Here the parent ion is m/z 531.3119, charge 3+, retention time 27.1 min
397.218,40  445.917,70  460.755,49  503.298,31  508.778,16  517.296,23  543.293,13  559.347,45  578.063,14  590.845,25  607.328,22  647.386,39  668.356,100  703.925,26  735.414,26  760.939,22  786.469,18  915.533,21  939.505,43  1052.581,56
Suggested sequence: ANLIKHENIIIDAK
Conf.: secure, 99%
PTMs: none
Backbone bonds with an ion: 8 of 13
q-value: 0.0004
Measured neutral mass: 1590.914 Da
Matched peaks:
460.755: b8++
508.778: b9-NH3++
517.296: b9++
559.347: y5
590.845: y10++
647.386: y11++
703.925: y12++
760.939: y13++
786.469: y7
1052.581: y9

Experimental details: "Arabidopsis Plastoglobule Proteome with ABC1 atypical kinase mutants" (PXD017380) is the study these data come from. The sample material stems from Arabidopsis thaliana. Experimental condition: strain: Col-0; time: 2.5 weeks growth; medium: soil, 16 hour photoperiod. Digestion protease: trypsin. The peptides were measured on Q Exactive.